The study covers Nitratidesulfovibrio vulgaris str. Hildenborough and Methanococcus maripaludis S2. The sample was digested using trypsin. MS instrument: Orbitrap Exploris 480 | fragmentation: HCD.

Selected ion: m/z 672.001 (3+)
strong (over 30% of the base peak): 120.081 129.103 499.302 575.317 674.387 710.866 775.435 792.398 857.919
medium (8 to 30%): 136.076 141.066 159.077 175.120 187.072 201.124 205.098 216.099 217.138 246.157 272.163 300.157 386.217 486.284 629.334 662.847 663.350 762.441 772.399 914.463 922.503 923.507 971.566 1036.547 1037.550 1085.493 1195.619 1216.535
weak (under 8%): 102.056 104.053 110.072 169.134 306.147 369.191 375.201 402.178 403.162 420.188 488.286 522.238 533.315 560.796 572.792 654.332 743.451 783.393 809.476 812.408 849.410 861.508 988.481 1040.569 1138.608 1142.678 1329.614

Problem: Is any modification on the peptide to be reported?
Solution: No modifications to list.

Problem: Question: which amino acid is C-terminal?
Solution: That is arginine (R).

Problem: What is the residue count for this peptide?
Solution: Number of residues: 17.

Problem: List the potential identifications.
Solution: GELMYYLRTDGTDIPNR
Certainty: 99%

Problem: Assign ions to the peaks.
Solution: 175.120 y(1), 386.217 y(3), 499.302 y(4), 772.399 y(7), 988.481 y(9), 572.792 y(10)^2+, 629.334 y(11)^2+, 710.866 y(12)^2+, 792.398 y(13)^2+, 857.919 y(14)^2+, 914.463 y(15)^2+, 187.072 b(2), 300.157 b(3), 369.191 y(3)-17, 783.393 y(13)-18^2+, 849.410 y(14)-17^2+, 159.077 a(2), 272.163 a(3), 102.056 immonium E, 104.053 immonium M, 136.076 immonium Y
Probable second peptide in the scan: FGTNFTVSIEAR (2+), giving 205.098 b(2), 246.157 y(2), 306.147 b(3), 375.201 y(3), 420.188 b(4), 488.286 y(4), 575.317 y(5), 674.387 y(6), 775.435 y(7), 922.503 y(8), 1036.547 y(9)